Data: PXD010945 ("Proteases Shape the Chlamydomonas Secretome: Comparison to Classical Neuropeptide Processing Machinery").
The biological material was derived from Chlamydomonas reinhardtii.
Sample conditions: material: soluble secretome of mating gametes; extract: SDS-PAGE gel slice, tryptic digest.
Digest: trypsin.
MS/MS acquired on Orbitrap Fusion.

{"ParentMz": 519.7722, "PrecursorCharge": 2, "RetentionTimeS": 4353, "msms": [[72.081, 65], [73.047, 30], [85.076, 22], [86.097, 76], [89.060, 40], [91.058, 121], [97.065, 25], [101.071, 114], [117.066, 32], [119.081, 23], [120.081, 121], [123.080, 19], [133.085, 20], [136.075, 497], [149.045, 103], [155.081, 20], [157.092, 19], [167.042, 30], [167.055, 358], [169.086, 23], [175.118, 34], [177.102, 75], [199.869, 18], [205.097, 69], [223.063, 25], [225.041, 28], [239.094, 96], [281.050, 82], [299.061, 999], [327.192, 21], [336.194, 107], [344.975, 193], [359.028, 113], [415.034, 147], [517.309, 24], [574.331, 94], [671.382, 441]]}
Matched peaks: 175.118 y1, 517.309 y5, 574.331 y6, 671.382 y7, 336.194 y7^2, 205.097 b2, 327.192 y7-H2O^2, 177.102 a2, 86.097 L/I immonium, 120.081 F immonium, 136.075 Y immonium
Possible peptides:
1. GFYPGTGALR	very strong
Modifications: none
Calculated monoisotopic mass: 1037.5294 Da
Share of listed intensity explained: 36%
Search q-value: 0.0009
Protein: histone deacetylase (CHLRE_11g467785v5, A0A2K3D807)
Measured neutral mass: 1037.530 Da
Order taken from the database: G1-F2, T6-L9